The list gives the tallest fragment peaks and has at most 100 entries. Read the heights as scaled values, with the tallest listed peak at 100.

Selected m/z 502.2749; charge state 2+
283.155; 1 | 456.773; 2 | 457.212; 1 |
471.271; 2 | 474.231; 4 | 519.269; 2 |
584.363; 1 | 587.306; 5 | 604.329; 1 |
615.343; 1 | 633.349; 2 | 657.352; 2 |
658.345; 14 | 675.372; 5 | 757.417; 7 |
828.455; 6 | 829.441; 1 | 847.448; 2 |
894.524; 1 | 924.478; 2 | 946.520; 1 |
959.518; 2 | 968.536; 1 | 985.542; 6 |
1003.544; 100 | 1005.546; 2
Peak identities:
m/z 604.329: y4
m/z 675.372: y5 +A
m/z 946.520: y8 +TAV
m/z 829.441: b8
m/z 474.231: y3-NH3
m/z 587.306: y4-NH3
m/z 658.345: y5-NH3
m/z 757.417: y6-NH3
m/z 828.455: y7-NH3
m/z 1003.544: parent
ID: GTAVAIC(+57.02)RR 0.99
Modifications: carbamidomethylation on C7 | Molecular formula: C40H74N16O12S | Share of listed intensity explained: 83% | Bond coverage: 4 of 8 | Neutral mass: 1002.535 Da

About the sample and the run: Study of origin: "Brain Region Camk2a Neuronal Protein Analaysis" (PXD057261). Material from Mus musculus was analysed. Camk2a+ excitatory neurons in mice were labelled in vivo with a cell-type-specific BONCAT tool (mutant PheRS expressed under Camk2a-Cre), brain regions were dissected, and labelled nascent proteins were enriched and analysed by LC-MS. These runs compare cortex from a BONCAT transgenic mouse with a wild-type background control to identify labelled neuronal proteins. Conditions of this sample: extract: BONCAT-labelled protein enrichment (DBCO beads). The protease here was trypsin. The data come from timsTOF Pro.